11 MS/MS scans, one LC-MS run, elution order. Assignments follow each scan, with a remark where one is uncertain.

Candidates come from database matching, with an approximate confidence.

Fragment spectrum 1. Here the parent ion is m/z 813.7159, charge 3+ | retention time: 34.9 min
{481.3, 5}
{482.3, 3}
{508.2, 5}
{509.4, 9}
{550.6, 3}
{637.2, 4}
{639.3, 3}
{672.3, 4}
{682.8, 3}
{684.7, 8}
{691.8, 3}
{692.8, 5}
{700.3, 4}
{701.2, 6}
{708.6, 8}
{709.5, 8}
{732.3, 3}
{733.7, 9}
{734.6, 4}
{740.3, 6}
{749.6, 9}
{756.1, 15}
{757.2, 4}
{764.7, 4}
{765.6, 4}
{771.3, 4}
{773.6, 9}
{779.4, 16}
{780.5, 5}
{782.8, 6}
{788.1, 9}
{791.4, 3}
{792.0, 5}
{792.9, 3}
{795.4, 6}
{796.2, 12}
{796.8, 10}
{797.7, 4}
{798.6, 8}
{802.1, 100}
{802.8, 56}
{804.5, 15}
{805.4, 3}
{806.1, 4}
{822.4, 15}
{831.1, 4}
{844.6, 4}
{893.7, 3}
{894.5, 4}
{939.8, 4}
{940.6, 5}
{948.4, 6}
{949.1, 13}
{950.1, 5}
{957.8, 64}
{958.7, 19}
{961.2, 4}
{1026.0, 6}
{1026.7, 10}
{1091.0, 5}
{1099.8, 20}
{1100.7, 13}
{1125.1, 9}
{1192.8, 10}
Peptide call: not identified

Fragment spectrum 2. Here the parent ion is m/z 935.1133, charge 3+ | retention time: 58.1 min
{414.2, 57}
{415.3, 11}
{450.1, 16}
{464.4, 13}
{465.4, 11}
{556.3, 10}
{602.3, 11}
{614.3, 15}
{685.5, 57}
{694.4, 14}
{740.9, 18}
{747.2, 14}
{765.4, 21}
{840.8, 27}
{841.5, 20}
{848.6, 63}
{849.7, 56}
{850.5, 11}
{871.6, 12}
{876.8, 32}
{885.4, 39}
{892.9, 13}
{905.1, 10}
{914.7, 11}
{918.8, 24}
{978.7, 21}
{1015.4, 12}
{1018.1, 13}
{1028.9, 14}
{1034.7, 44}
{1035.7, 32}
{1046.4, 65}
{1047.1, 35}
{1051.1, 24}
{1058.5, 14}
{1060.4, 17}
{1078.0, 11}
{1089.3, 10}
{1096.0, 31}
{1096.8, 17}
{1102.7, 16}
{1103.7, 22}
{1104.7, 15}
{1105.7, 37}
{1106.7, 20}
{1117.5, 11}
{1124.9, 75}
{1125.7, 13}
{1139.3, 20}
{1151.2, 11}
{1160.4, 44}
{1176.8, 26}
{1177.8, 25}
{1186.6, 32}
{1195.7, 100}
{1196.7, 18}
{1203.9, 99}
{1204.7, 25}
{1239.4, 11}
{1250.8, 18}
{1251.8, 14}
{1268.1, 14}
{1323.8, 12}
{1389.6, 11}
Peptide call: GPN(deam)GASAGVGAQHSQC(cam)FAAWYASIPGLK (40%) or GPNGASAGVGAQHSQ(deam)C(cam)FAAWYASIPGLK (25%)
Too few site-determining ions to place the modification firmly.
Explained peaks, taking the likeliest candidate: y4 at 414.2; y4 13C at 415.3; b7 at 556.3; y6 at 614.3; y7 at 685.5; b9-H2O at 694.4; b16(2+) at 740.9; y8 at 848.6; b19(2+) at 885.4; y16(2+) at 918.8; b20(2+) at 978.7; y18(2+) at 1018.1; y9 at 1034.7; y9 13C at 1035.7; y19(2+) at 1046.4; b21-H2O(2+) at 1051.1; b21(2+) at 1060.4; y10 or b13 at 1105.7; y21(2+) at 1124.9; b23(2+) at 1139.3; y22(2+) at 1160.4; y11 at 1176.8; b24-H2O(2+) at 1186.6; b24(2+) at 1195.7; y23(2+) at 1203.9; y24(2+) at 1239.4; y25(2+) at 1268.1; y12 at 1323.8

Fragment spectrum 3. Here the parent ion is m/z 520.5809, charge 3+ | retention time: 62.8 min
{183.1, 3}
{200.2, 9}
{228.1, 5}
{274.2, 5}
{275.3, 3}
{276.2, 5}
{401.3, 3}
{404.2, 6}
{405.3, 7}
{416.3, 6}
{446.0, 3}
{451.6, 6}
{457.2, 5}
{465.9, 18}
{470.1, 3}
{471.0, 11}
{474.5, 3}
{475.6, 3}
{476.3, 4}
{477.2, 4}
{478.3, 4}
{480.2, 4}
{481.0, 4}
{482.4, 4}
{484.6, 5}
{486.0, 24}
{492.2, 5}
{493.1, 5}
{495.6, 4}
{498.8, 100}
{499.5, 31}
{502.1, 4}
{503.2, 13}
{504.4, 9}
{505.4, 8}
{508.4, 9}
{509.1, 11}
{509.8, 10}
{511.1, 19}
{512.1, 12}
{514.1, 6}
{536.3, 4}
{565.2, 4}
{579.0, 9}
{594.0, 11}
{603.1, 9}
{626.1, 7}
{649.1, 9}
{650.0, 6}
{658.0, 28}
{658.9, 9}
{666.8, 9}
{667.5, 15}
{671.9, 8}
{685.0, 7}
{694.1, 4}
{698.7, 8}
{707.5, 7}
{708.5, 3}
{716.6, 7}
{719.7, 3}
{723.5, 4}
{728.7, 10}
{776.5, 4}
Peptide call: NLQDYEELLASVK with a calcium ion in place of two protons (+37.947 Da) (unlocalised) (90%)
Taxon: Trypanosoma brucei
Explained peaks: a2 at 200.2; y4 at 404.2; b7(2+) at 465.9; b4 at 509.1; b9(2+) at 579.0; y10(2+) at 603.1; b11-H2O(2+) at 649.1; b11(2+) or y11-H2O(2+) at 658.0; y11(2+) at 666.8

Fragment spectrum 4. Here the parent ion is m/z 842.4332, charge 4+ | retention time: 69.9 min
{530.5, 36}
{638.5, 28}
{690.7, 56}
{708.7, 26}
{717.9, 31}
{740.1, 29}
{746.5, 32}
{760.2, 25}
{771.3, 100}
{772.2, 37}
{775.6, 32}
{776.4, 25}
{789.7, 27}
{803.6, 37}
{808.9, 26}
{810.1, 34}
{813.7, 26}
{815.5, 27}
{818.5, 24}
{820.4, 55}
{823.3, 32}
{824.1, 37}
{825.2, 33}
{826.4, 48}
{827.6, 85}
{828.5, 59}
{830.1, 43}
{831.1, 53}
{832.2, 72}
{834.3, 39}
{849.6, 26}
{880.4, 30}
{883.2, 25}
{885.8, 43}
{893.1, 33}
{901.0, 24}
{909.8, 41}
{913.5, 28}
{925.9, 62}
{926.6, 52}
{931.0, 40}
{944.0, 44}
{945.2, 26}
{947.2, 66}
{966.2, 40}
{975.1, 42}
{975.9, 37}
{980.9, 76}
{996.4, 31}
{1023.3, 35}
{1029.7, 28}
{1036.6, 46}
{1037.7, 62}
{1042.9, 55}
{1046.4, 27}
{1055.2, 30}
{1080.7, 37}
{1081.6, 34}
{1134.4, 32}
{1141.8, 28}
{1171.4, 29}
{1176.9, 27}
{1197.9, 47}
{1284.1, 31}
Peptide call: none found

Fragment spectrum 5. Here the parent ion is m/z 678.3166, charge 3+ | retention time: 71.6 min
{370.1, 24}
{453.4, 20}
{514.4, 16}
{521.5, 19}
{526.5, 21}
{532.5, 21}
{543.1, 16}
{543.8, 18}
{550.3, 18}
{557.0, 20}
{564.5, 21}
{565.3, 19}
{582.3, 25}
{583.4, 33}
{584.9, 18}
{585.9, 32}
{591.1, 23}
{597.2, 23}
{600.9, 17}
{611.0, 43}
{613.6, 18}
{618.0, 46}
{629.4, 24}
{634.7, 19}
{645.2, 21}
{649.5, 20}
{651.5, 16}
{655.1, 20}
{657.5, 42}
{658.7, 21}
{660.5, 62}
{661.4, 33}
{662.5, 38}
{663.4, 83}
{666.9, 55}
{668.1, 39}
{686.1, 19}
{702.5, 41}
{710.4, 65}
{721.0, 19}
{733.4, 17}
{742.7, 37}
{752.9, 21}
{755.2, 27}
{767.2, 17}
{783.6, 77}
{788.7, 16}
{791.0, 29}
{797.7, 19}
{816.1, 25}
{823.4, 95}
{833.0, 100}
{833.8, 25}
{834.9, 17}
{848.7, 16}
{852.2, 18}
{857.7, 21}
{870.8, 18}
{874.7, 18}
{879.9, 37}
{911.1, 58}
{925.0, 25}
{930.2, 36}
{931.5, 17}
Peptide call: MAVTFIGNN(deam)TC(cam)IQEMFR (60%) or MAVTFIGN(deam)NTC(cam)IQEMFR (40%)
Too few site-determining ions to place the modification firmly.
Taxon: Trypanosoma brucei
Explained peaks, taking the likeliest candidate: y3 at 453.4; y8(2+) at 543.1; b5 at 550.3; y4 at 582.3; y10(2+) at 657.5; b12(2+) at 662.5; b6 at 663.4; y11(2+) at 686.1; y5 at 710.4; y12(2+) at 742.7; b14(2+) at 791.0; y13(2+) at 816.1; y6 at 823.4; b16(2+) at 930.2

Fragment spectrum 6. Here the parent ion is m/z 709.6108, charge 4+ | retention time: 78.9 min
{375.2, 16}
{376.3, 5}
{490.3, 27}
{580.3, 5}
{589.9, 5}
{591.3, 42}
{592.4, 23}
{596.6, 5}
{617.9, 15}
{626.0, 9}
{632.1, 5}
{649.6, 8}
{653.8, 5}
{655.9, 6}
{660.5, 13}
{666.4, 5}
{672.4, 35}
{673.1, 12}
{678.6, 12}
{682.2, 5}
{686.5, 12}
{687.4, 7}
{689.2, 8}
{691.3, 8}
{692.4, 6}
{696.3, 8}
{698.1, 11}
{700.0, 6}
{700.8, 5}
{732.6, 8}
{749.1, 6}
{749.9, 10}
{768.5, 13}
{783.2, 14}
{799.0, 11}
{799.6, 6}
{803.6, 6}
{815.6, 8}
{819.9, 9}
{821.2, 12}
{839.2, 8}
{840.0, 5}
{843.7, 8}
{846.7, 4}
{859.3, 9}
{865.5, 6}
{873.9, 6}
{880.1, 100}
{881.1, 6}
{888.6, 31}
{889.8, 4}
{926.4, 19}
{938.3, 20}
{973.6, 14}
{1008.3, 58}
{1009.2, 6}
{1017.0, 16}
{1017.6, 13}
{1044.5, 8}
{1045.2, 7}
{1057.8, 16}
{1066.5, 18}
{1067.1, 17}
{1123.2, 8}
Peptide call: VVYATHSLNPLENEAVVASVLTDLSR with a calcium ion in place of two protons (+37.947 Da); the site is not settled (90%)
Taxon: Trypanosoma brucei
Explained peaks: y3 at 375.2; y3 13C at 376.3; y4 at 490.3; y5 at 591.3; y6-H2O at 686.5; y15(2+) at 821.2; b16(2+) at 888.6; y17(2+) at 926.4; b17(2+) at 938.3; b18(2+) at 973.6; b19-H2O(2+) at 1008.3; b19(2+) at 1017.0; b20(2+) at 1066.5; b21(2+) at 1123.2

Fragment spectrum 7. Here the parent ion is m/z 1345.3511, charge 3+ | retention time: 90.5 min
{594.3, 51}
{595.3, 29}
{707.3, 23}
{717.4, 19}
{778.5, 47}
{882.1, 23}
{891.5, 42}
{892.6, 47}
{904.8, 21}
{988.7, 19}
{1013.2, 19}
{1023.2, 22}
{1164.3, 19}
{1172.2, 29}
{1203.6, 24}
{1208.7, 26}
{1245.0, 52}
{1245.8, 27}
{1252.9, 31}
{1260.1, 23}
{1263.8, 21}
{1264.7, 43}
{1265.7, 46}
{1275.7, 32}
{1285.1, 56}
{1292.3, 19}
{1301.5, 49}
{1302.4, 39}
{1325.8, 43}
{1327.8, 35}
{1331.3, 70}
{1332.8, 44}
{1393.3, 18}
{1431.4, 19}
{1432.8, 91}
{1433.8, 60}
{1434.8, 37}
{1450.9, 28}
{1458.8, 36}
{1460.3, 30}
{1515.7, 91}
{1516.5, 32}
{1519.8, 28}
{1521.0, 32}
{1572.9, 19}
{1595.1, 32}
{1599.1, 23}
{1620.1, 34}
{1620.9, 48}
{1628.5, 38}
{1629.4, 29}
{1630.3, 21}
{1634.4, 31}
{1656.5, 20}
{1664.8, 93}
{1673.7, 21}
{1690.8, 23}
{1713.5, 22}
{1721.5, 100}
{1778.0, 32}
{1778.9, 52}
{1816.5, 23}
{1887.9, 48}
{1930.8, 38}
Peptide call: SFQETWLILNSFPKPIIGAISGN(deam)SPAGGC(cam)VLALGC(cam)DSR (30%) or SFQETWLILN(deam)SFPKPIIGAISGNSPAGGC(cam)VLALGC(cam)DSR (10%)
Too few site-determining ions to place the modification firmly.
Explained peaks, taking the likeliest candidate: y5 at 594.3; y6 at 707.3; y7 at 778.5; y8 at 891.5; b7 at 892.6; y24(2+) or b21(2+) at 1172.2; y12 at 1264.7; y26(2+) at 1285.1; y14 at 1432.8; y14 13C at 1433.8; y29(2+) at 1458.8; y30(2+) at 1515.7; y15 at 1519.8; y15 13C at 1521.0; y32(2+) at 1628.5; b32(2+) at 1664.8; y18 at 1778.9; b37(2+) at 1930.8

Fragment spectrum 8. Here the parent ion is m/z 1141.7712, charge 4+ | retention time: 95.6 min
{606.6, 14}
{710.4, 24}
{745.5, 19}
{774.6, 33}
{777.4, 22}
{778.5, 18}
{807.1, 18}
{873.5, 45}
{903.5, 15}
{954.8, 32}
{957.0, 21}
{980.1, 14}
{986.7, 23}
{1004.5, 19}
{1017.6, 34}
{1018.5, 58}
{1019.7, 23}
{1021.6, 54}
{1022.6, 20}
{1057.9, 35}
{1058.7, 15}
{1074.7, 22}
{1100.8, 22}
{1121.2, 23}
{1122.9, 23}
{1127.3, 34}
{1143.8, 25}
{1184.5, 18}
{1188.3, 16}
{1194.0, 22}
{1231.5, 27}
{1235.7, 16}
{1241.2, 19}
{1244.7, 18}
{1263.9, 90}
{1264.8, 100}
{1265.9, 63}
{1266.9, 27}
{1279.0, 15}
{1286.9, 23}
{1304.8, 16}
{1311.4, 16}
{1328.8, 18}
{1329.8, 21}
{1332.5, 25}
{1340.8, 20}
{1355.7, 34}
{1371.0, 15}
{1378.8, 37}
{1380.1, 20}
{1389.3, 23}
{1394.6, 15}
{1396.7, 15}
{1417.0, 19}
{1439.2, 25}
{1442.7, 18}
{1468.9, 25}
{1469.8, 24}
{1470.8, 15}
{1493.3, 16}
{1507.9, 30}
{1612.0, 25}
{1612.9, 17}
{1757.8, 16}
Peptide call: VSDTVVEPYNTTLSVHQLVENSDESMC(cam)IDNEALYDIC(cam)FR picked at isotope +1 (40%) or VSDTVVEPYN(deam)TTLSVHQLVENSDESMC(cam)IDNEALYDIC(cam)FR (5%) or VSDTVVEPYNTTLSVHQLVENSDESMC(cam)IDN(deam)EALYDIC(cam)FR (5%)
Explained peaks, taking the likeliest candidate: y5 at 710.4; y6 at 873.5; y7 at 986.7; y16(2+) at 1018.5; y8 at 1057.9; y8 13C at 1058.7; y20(2+) at 1241.2; b23(2+) at 1264.8; y32(3+) at 1279.0

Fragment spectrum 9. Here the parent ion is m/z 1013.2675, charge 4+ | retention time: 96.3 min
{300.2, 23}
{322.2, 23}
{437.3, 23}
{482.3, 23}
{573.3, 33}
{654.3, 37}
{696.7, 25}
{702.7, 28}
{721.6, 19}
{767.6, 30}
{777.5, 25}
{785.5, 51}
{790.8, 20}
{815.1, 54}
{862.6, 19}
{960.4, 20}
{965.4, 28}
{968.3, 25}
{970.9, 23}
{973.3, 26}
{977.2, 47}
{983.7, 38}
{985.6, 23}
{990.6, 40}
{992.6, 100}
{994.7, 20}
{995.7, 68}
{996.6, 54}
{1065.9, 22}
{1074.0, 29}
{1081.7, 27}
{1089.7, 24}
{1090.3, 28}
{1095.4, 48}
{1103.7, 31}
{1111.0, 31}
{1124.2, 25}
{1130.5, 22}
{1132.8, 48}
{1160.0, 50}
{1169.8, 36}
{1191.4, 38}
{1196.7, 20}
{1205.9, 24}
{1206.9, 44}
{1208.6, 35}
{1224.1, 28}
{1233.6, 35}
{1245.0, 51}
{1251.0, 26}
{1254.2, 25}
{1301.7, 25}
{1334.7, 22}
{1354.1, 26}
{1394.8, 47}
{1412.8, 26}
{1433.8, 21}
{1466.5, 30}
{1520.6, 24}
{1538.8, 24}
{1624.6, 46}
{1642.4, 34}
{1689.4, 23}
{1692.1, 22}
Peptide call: SFQEAWLILNSFPKPIIGAVSGNSPAGGC(cam)VLALGC(cam)DFR picked at isotope +1 (45%)
Explained peaks: y2 at 322.2; y3 at 437.3; y5 at 654.3; b13(2+) or y6 at 767.6; b7 at 862.6; y22(2+) at 1089.7; b22-H2O(2+) at 1169.8; b33-H2O(2+) at 1689.4

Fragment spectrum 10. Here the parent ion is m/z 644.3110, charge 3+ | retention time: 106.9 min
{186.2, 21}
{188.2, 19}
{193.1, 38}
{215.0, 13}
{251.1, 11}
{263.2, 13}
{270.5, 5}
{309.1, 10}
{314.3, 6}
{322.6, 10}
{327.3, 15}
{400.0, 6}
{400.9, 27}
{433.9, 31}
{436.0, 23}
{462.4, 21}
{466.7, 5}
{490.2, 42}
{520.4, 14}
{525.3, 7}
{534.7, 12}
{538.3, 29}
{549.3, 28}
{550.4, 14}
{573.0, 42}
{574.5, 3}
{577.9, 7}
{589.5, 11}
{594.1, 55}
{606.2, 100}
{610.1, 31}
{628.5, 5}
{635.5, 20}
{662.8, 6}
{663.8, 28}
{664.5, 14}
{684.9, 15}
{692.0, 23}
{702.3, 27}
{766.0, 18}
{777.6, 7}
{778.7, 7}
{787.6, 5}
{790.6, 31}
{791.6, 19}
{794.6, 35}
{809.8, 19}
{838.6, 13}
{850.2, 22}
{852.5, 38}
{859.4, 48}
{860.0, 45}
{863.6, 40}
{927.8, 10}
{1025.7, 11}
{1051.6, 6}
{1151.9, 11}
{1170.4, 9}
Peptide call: unassigned

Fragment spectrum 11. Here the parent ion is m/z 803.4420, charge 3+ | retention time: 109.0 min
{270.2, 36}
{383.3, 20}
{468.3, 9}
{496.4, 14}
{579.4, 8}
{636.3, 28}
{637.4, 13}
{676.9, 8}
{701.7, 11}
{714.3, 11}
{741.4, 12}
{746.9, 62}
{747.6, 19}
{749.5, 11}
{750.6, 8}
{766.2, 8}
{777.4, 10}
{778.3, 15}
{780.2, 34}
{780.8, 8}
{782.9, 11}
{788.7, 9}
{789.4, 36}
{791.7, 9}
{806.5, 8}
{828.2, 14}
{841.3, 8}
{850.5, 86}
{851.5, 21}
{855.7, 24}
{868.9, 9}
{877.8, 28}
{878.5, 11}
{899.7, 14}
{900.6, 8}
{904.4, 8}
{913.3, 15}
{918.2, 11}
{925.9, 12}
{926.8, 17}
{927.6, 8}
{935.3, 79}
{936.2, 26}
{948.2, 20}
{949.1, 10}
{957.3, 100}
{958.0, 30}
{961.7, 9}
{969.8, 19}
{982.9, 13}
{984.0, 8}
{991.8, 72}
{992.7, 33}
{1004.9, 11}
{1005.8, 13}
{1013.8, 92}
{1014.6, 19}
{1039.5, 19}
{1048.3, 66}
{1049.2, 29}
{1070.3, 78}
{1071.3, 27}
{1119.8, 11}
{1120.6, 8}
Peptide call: GLVLLDVTPLSLGIETLGGVFTR, carrying a calcium ion in place of two protons (+37.947 Da) at an undetermined site (40%)
Explained peaks: b3 at 270.2; b4 at 383.3; b5 at 496.4; y5 at 579.4; y6 at 636.3; y6 13C at 637.4; y7 at 749.5; b15(2+) at 780.2; y15(2+) at 780.8; y8 at 850.5; y8 13C at 851.5; b19-H2O(2+) at 935.3; y18(2+) at 957.3; y19(2+) at 1013.8; y20(2+) at 1070.3; y21(2+) at 1119.8

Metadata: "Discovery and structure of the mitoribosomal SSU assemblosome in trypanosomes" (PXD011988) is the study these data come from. This sample is of Trypanosoma brucei brucei TREU927 origin. Reduction (TCEP), alkylation (iodoacetamide), Lys-C and trypsin digestion, Sep-Pak tC18 cleanup; LC-MS/MS on LTQ Orbitrap Elite, 120,000 resolution MS1, ion trap fragmentation. The enzyme used for digestion was trypsin. Measurements were performed with LTQ Orbitrap Elite as the instrument. Fragment masses are of low resolution, good to about 0.5 m/z.